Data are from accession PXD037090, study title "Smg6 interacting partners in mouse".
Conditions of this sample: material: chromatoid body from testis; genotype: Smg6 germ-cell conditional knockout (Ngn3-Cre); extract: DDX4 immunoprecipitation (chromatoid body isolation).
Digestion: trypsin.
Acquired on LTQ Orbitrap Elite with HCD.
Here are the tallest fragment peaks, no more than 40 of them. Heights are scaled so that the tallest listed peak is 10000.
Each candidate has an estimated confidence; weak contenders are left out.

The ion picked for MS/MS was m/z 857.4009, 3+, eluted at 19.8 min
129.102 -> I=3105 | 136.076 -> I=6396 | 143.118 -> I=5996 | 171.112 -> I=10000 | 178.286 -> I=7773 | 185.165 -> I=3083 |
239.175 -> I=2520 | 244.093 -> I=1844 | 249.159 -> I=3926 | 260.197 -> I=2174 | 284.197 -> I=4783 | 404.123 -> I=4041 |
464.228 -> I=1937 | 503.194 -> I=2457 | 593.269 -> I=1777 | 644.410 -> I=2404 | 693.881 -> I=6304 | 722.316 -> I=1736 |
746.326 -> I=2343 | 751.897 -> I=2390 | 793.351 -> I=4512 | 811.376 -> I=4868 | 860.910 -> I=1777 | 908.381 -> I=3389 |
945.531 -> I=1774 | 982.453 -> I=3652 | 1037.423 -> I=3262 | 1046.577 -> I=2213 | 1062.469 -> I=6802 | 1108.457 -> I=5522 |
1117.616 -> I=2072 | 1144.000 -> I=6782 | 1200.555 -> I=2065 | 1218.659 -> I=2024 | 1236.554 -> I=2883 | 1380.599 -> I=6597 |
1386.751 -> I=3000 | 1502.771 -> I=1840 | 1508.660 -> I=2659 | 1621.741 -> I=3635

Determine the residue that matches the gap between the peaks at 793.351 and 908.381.
The distance between the peaks is 115.030, which fits the residue mass of aspartate (D), 115.027.

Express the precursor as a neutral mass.
2569.181 Da, calculated as (m/z − 1.00728) × 3.

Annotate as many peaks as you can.
| m/z | ion |
|---|---|
| 464.228 | y_4 |
| 593.269 | y_5 |
| 793.351 | y_7 |
| 908.381 | y_8 |
| 1037.423 | y_9 |
| 1108.457 | y_10 |
| 1236.554 | y_11 |
| 1380.599 | y_13 |
| 1508.660 | y_14 |
| 1621.741 | y_15 |
| 811.376 | y_15^2 |
| 860.910 | y_16^2 |
| 982.453 | y_18^2 |
| 1062.469 | y_19^2 |
| 1144.000 | y_20^2 |
| 171.112 | b_2 |
| 284.197 | b_3 |
| 722.316 | b_6 |
| 746.326 | y_14-NH3^2 |
| 143.118 | a_2 |
| 244.093 | int DQ |
| 404.123 | int C[Carbamidomethyl]DQ |
| 503.194 | int C[Carbamidomethyl]DQV |
| 136.076 | imm Y |

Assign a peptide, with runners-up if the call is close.
VALYC[Carbamidomethyl]DQVLQGSKAEDAEEAMSR - 99%

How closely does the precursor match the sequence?
theoretical_mz=857.4002; error=+0.8 ppm.